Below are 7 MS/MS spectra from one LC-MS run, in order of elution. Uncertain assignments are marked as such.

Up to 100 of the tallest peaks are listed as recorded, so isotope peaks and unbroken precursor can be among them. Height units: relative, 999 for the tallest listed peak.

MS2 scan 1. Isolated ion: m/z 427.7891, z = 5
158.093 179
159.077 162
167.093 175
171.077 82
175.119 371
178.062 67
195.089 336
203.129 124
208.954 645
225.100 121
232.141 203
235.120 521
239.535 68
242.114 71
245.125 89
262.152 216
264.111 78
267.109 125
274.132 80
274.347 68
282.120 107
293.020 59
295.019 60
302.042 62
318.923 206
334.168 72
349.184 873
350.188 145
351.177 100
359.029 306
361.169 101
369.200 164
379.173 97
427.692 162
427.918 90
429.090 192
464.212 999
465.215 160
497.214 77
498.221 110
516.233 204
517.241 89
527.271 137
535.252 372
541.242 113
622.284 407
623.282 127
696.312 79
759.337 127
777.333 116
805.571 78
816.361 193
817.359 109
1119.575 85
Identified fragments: 175.12 = y(1), 262.15 = y(2), 349.18 = y(3), 464.21 = y(4), 535.25 = y(5), 622.28 = y(6), 759.34 = y(7), 816.36 = y(8), 541.24 = y(11)++, 361.17 = y(11)+++, 235.12 = b(2), 379.17 = b(4), 516.23 = b(5), 158.09 = y(1)-NH3, 245.13 = y(2)-NH3, 497.21 = y(10)-NH3++, 274.13 = b(3)-H2O, 498.22 = b(5)-H2O, 351.18 = a(4), 159.08 = int. SA, 167.09 = int. GH-CO, 195.09 = int. GH, 225.10 = int. SH, 242.11 = int. PGS, 264.11 = int. GSH-H2O, 267.11 = int. HE, 282.12 = int. GSH, 350.19 = y(3) isotope, 465.22 = y(4) isotope, 517.24 = b(5) isotope, 623.28 = y(6) isotope, 817.36 = y(8) isotope
Best match: HPGSHHEDRAGHGHSADSSR as its M+1 isotope, 90%
Calculated monoisotopic mass: 2132.9233 Da
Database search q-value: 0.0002
Organism: Homo sapiens
Residues whose order the peaks leave open: H1-P2, G3-S4, H6-R9, A10-H12

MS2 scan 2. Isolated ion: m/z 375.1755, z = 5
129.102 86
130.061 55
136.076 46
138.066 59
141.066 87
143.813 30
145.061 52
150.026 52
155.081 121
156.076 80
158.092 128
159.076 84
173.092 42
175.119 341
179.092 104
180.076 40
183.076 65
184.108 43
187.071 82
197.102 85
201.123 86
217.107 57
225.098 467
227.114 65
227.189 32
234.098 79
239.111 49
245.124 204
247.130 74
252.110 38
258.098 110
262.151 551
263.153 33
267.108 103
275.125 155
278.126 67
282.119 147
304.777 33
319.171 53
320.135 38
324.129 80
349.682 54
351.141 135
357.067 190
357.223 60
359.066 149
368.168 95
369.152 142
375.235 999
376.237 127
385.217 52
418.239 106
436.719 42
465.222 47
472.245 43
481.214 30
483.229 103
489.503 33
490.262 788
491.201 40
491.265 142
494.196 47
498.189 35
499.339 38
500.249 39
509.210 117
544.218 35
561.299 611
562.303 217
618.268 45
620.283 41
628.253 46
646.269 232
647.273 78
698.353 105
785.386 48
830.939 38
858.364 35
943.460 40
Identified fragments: 175.12 = y(1), 262.15 = y(2), 490.26 = y(4), 561.30 = y(5), 698.35 = y(6), 349.68 = y(6)++, 785.39 = y(7), 436.72 = y(8)++, 943.46 = y(9), 225.10 = b(2), 282.12 = b(3), 369.15 = b(4), 158.09 = y(1)-NH3, 245.12 = y(2)-NH3, 357.22 = y(3)-H2O, 472.25 = y(4)-H2O, 351.14 = b(4)-H2O, 197.10 = a(2), 141.07 = int. AS-H2O, 145.06 = int. SG, 159.08 = int. AS, 187.07 = int. AD, 201.12 = int. IS, 239.11 = int. HE-CO, 247.13 = int. HH-CO, 267.11 = int. HE, 275.13 = int. HH, 324.13 = int. HAD, 263.15 = y(2) isotope, 491.27 = y(4) isotope, 562.30 = y(5) isotope
Best match: HSGSRHHEASSHADISR as its M+1 isotope, 90%
Calculated monoisotopic mass: 1869.8579 Da
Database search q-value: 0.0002
Organism: Homo sapiens
Residues whose order the peaks leave open: H1-S2, R5-E8, D14-I15

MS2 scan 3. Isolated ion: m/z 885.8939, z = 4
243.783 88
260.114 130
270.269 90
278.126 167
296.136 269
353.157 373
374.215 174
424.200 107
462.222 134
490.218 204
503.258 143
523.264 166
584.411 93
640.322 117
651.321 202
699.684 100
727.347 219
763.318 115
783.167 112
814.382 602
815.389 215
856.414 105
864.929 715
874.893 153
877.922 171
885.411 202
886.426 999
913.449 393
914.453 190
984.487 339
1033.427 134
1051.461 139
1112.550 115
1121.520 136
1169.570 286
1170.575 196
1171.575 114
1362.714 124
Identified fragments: 374.22 = y(3), 503.26 = y(4), 640.32 = y(5), 727.35 = y(6), 814.38 = y(7), 913.45 = y(8), 984.49 = y(9), 1112.55 = y(10), 1169.57 = y(11), 296.14 = b(3), 353.16 = b(4), 490.22 = b(5), 763.32 = b(8), 278.13 = b(3)-H2O, 462.22 = a(5), 815.39 = y(7) isotope, 914.45 = y(8) isotope, 1170.58 = y(11) isotope, 1171.58 = y(11) 2nd isotope
Best match: ASHGHSADSSRQSGTHHTESSSHGQAVSSHEQAR as its M+3 isotope, 60% / ASHGHSADSSRQ(+0.98)SGTHHTESSSHGQAVSSHEQAR as its M+2 isotope, 25%
Deamidation and a 13C precursor both add about 1 Da.
Organism: Homo sapiens

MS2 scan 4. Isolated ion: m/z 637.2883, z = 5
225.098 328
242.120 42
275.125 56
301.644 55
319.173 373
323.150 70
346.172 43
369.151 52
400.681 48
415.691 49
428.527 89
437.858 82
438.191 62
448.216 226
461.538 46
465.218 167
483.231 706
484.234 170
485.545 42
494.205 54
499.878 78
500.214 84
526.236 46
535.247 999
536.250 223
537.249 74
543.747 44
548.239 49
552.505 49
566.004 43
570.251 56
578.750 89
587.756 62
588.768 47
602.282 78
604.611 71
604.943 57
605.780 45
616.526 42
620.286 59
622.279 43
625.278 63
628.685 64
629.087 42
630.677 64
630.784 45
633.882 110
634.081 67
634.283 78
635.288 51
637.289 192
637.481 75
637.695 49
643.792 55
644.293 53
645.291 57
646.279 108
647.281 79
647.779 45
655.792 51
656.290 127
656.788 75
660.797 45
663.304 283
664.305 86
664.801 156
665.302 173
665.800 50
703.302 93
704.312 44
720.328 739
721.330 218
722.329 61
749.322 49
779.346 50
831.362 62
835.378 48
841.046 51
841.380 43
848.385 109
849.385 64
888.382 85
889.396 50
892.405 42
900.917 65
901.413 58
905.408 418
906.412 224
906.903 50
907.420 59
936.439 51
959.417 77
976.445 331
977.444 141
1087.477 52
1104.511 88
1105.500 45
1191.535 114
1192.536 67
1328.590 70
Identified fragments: 319.17 = y(3), 448.22 = y(4), 535.25 = y(5), 663.30 = y(6), 720.33 = y(7), 848.39 = y(8), 905.41 = y(9), 976.45 = y(10), 1105.50 = y(11), 900.92 = y(17)++, 936.44 = y(18)++, 225.10 = b(2), 369.15 = b(4), 543.75 = b(10)++, 655.79 = b(12)++, 646.28 = y(6)-NH3, 703.30 = y(7)-NH3, 831.36 = y(8)-NH3, 415.69 = y(8)-H2O++, 888.38 = y(9)-NH3, 959.42 = y(10)-NH3, 1087.48 = y(11)-H2O, 587.76 = y(12)-H2O++, 656.29 = y(13)-H2O++, 892.41 = y(17)-NH3++, 645.29 = b(6)-NH3, 323.15 = b(6)-NH3++, 578.75 = b(11)-NH3++, 275.13 = int. HH, 536.25 = y(5) isotope, 537.25 = y(5) 2nd isotope, 647.28 = y(6)-NH3 isotope, 656.79 = y(13)-H2O++ isotope, 664.31 = y(6) isotope, 704.31 = y(7)-NH3 isotope, 721.33 = y(7) isotope, 722.33 = y(7) 2nd isotope, 849.39 = y(8) isotope, 901.41 = y(17)++ isotope, 906.41 = y(9) isotope, 907.42 = y(9) 2nd isotope, 977.44 = y(10) isotope
Best match: HSGSRHHEASSHADISRHSQ(+0.98)AGQGQSEGSR as its M+1 isotope, 60% / HSGSRHHEASSHADISRHSQAGQGQSEGSR as its M+2 isotope, 30%
Deamidation and a 13C precursor both add about 1 Da.
Organism: Homo sapiens

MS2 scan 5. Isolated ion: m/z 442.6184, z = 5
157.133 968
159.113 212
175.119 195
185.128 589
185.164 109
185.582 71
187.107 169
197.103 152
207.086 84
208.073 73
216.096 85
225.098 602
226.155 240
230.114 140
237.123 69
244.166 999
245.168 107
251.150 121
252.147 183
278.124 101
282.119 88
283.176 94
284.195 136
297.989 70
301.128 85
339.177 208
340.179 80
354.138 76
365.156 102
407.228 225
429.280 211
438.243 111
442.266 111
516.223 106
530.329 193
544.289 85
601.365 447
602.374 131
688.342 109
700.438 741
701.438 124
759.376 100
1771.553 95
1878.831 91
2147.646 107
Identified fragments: 244.17 = y(2), 407.23 = y(3), 544.29 = y(4), 688.34 = y(6), 759.38 = y(7), 187.11 = b(2), 226.16 = y(2)-H2O, 159.11 = a(2), 216.10 = int. AGS, 282.12 = int. GSH, 354.14 = int. HSE, 245.17 = y(2) isotope
Best match: VSHRHSEHIHTQ(+0.98)AGSHYPK, 75% / VSHRHSEHIHTQAGSHYPK as its M+1 isotope, 15%
Deamidation and a 13C precursor both add about 1 Da.
Organism: Homo sapiens

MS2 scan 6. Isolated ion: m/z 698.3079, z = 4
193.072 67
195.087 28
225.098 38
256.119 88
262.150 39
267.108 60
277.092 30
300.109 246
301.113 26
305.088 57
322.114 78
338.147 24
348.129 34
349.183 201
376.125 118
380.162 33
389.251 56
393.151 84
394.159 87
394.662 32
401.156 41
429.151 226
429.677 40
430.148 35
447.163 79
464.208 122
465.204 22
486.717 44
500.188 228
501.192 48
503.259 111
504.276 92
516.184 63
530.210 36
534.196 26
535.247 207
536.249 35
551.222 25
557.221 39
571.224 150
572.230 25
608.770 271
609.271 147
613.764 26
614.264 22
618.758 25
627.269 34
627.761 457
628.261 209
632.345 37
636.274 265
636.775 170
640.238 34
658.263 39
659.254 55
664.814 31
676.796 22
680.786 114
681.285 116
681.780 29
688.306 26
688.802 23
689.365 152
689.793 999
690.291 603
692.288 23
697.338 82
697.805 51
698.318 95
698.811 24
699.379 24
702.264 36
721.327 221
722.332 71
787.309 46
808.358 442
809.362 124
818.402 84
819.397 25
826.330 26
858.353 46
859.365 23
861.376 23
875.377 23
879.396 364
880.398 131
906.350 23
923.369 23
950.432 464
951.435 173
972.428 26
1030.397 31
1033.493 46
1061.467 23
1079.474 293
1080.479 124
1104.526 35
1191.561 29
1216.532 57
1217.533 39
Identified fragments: 389.25 = y(3), 504.28 = y(4), 632.35 = y(5), 689.37 = y(6), 818.40 = y(7), 1033.49 = y(9), 1104.53 = y(10), 1191.56 = y(11), 664.81 = y(12)++, 393.15 = b(4)-NH3, 500.19 = b(9)-NH3++, 557.22 = b(10)-H2O++
Best match: QGSHYDQ(+0.98)AQDSSRHSASQEGQDTIR as its M+1 isotope, 30% / QGSHYDQAQ(+0.98)DSSRHSASQEGQDTIR as its M+1 isotope, 25% / Q(+0.98)GSHYDQAQDSSRHSASQEGQDTIR as its M+1 isotope, 25% / QGSHYDQAQDSSRHSASQEGQDTIR as its M+2 isotope, 10%
Deamidation and a 13C precursor both add about 1 Da.
Organism: Homo sapiens

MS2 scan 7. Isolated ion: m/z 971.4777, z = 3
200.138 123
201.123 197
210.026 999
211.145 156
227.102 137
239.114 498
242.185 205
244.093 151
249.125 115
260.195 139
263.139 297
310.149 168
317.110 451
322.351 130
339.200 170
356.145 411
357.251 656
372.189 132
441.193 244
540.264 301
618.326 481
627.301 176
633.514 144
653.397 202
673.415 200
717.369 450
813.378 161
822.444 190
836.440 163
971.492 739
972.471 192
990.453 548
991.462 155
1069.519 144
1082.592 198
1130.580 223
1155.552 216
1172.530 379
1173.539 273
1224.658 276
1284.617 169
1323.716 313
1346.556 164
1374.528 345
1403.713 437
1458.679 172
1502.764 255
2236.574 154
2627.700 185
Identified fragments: 260.20 = y(2), 357.25 = y(3), 653.40 = y(6), 1224.66 = y(10), 1323.72 = y(11), 242.19 = b(2), 618.33 = b(5), 990.45 = b(9), 1458.68 = b(13), 339.20 = b(3)-NH3, 244.09 = int. GEG, 356.15 = int. EPE, 991.46 = b(9) isotope
Best match: KLNFN(+0.98)GEGEPEELMVDNWRPAQPLK, 85% / another sequence or form, 15%
Calculated monoisotopic mass: 2911.4174 Da
Organism: Homo sapiens
Residues whose order the peaks leave open: K1-L2, N3-N5, G6-E9, P10-L13, D16-R19, P20-Q22, L24-K25

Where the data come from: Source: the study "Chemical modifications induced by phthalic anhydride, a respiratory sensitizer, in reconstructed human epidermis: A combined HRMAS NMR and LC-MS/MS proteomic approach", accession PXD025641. This one is from Homo sapiens. Sample conditions: material: reconstructed human epidermis; treatment: phthalic anhydride (13C). Proteolysis was carried out with trypsin. Instrument = Q Exactive HF.